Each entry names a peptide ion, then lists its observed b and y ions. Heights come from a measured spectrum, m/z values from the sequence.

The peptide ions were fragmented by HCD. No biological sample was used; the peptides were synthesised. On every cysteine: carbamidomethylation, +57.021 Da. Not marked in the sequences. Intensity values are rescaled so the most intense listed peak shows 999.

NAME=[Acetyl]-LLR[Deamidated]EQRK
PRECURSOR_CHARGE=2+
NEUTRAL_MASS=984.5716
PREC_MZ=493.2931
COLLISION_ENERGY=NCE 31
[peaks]
147.113|160 y1,
269.186|210 b2,
280.661|20 y4^2,
303.214|90 y2,
359.204|90 y5^2,
415.746|390 y6^2,
431.272|320 y3,
560.315|999 y4,
717.400|380 y5,
830.484|230 y6

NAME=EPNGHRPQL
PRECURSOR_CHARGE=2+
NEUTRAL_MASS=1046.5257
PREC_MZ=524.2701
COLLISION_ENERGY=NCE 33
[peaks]
132.102|60 y1,
260.160|90 y2,
325.690|200 y5^2,
354.201|220 y6^2,
357.213|629 y3,
394.694|90 b7^2,
411.222|290 y7^2,
458.723|999 b8^2,
459.749|559 y8^2,
513.314|979 y4,
650.373|460 y5,
691.327|100 b6,
707.395|529 y6,
821.438|659 y7

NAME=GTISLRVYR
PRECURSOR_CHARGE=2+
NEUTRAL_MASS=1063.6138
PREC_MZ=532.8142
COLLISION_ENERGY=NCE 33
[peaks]
159.076|250 b2,
175.119|999 y1,
272.160|45 b3,
338.182|159 y2,
353.722|91 y5^2,
359.193|114 b4,
397.238|136 y6^2,
437.251|295 y3,
445.758|114 b8^2,
453.780|204 y7^2,
504.303|114 y8^2,
593.352|45 y4,
628.378|227 b6,
706.436|45 y5,
727.446|159 b7,
793.468|159 y6,
890.509|726 b8,
906.552|45 y7

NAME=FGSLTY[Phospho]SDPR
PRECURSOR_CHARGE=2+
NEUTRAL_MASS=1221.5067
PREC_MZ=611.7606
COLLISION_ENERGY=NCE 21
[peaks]
175.119|40 y1,
205.097|20 b2,
272.172|999 y2,
292.129|50 b3,
387.199|50 y3,
405.213|30 b4,
466.200|50 y7^2,
474.231|40 y4,
506.261|10 b5,
509.716|90 y8^2,
538.226|40 y9^2,
717.260|90 y5,
749.291|20 b6,
818.308|230 y6,
931.392|50 y7,
951.350|659 b8,
1018.424|20 y8,
1075.446|40 y9

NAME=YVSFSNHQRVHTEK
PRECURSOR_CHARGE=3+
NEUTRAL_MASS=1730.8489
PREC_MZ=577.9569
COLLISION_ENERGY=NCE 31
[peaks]
147.113|20 y1,
263.139|120 b2,
276.155|20 y2,
350.171|20 b3,
377.203|50 y3,
514.262|20 y4,
517.778|10 y8^2,
574.800|20 y9^2,
609.804|20 b10^2,
618.316|80 y10^2,
691.850|80 y11^2,
735.366|999 y12^2,
769.432|10 y6,
784.900|130 y13^2,
897.490|10 y7

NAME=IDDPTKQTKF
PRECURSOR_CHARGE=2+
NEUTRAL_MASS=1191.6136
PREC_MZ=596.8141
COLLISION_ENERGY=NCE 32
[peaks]
166.086|360 y1,
229.118|749 b2,
294.181|260 y2,
344.145|470 b3,
425.245|989 y7^2,
482.759|539 y8^2,
514.275|170 b9^2,
523.287|330 y4,
540.272|370 y9^2,
651.382|150 y5,
752.430|280 y6,
798.399|150 b7,
849.483|999 y7,
899.447|260 b8,
964.510|210 y8,
1079.537|390 y9

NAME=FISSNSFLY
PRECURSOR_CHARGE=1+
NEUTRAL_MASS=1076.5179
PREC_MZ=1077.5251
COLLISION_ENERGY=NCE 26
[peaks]
261.160|290 b2,
295.165|80 y2,
348.192|330 b3,
435.224|70 b4,
442.234|70 y3,
529.266|40 y4,
549.267|490 b5,
636.299|999 b6,
643.309|70 y5,
730.341|230 y6,
783.367|799 b7,
817.373|190 y7,
896.451|529 b8,
930.457|20 y8

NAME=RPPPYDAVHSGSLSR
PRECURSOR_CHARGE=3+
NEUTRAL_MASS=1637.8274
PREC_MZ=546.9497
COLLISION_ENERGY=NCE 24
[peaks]
175.119|60 y1,
254.161|30 b2,
262.151|20 y2,
363.682|60 b6^2,
372.193|929 y7^2,
375.235|20 y3,
399.201|120 b7^2,
421.728|90 y8^2,
448.735|80 b8^2,
457.246|410 y9^2,
462.267|30 y4,
517.264|649 b9^2,
519.289|360 y5,
560.780|360 b10^2,
589.291|30 b11^2,
606.321|999 y6,
632.807|20 b12^2,
644.818|20 y12^2,
689.349|30 b13^2,
693.344|150 y13^2,
726.357|340 b6,
732.865|60 b14^2,
741.870|360 y14^2,
743.379|460 y7,
797.394|370 b7,
896.462|749 b8

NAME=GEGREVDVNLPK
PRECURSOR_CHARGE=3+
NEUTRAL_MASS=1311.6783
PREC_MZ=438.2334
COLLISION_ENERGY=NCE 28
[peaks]
147.113|30 y1,
187.071|140 b2,
244.166|470 y2,
285.684|20 y5^2,
314.656|10 b6^2,
357.250|80 y3,
372.170|30 b7^2,
400.194|10 b4,
471.293|190 y4,
529.237|50 b5,
563.814|999 y10^2,
570.361|130 y5,
628.305|50 b6,
685.388|190 y6,
743.332|190 b7,
842.400|20 b8,
956.443|30 b9

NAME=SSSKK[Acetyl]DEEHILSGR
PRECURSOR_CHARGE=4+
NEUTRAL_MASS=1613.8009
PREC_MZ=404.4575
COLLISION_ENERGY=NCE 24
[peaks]
175.071|130 b2,
175.119|10 y1,
232.140|20 y2,
273.174|10 y5^2,
319.172|150 y3,
341.703|60 y6^2,
406.225|50 y7^2,
432.257|320 y4,
451.909|80 y11^3,
470.746|50 y8^2,
480.920|999 y12^3,
509.930|889 y13^3,
528.259|120 y9^2,
535.741|90 b9^2,
545.341|130 y5,
592.283|20 b10^2,
613.312|190 y10^2,
677.360|40 y11^2,
682.399|10 y6,
933.416|10 b8